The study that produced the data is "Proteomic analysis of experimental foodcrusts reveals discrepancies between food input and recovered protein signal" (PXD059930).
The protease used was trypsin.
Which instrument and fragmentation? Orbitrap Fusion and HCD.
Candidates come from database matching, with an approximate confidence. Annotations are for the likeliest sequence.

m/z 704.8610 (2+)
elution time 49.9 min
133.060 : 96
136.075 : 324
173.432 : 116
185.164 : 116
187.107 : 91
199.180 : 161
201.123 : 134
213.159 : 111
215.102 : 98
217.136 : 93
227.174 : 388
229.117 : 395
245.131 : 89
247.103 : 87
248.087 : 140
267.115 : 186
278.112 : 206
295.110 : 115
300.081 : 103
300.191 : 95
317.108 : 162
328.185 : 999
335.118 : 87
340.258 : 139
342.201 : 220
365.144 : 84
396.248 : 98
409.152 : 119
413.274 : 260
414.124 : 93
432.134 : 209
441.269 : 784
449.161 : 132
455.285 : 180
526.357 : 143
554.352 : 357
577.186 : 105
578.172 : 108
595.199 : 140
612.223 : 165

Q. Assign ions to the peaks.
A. y1 (133.06), y2 (247.10), b2 (229.12), b3 (328.19), b4 (441.27), b5 (554.35), y3-NH3 (317.11), a2 (201.12), a3 (300.19), a4 (413.27), a5 (526.36), int. VI-CO (185.16), int. DV-CO (187.11), int. IL-CO (199.18), int. VI (213.16), int. DV (215.10), int. LM-CO (217.14), int. IL (227.17), int. LM (245.13), int. MY-CO (267.12), int. YN (278.11), int. MY (295.11), int. ILL (340.26), int. YNS (365.14), int. MYN (409.15), imm Y (136.08)

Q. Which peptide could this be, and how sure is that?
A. IDVILLMYNSNN, 0.99